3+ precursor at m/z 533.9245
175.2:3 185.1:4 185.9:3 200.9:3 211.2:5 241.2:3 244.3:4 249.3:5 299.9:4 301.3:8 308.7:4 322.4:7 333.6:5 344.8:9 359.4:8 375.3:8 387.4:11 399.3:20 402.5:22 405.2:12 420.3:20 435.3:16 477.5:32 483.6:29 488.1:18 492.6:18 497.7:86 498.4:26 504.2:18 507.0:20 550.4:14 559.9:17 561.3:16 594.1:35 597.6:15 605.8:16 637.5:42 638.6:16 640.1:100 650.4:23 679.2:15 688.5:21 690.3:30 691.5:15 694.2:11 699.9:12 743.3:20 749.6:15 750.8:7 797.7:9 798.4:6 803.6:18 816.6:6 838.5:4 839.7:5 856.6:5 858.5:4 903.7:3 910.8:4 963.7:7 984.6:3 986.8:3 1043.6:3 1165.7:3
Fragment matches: 175.2 (y1 +R) | 435.3 (y3 +LF) | 550.4 (y4 +D) | 637.5 (y5 +S) | 399.3 (y6(2+) +C[Carbamidomethyl]) | 375.3 (b3 +ARF) | 561.3 (b4 +E[Carbamidomethyl]) | 690.3 (b5 +E) | 402.5 (b6(2+) +L) | 640.1 (b10(2+)) | 211.2 (b2-NH3) | 638.6 (y5 iso1) | 691.5 (b5 iso1)
Likeliest peptide: ARFE[Carbamidomethyl]ELC[Carbamidomethyl]SDLFR
How sure: less likely
Also possible: ARFEE[Carbamidomethyl]LC[Carbamidomethyl]SDLFR, less likely
The doubt is over which residue is modified.

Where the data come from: This sample is of Homo sapiens origin. Sample conditions: strain: MDA-MB-231; material: cells; extract: avidin pulldown of biotinylated proteins. The digestion used trypsin. Which instrument? LTQ Orbitrap Velos. MS2 resolution: low (0.5 m/z tolerance).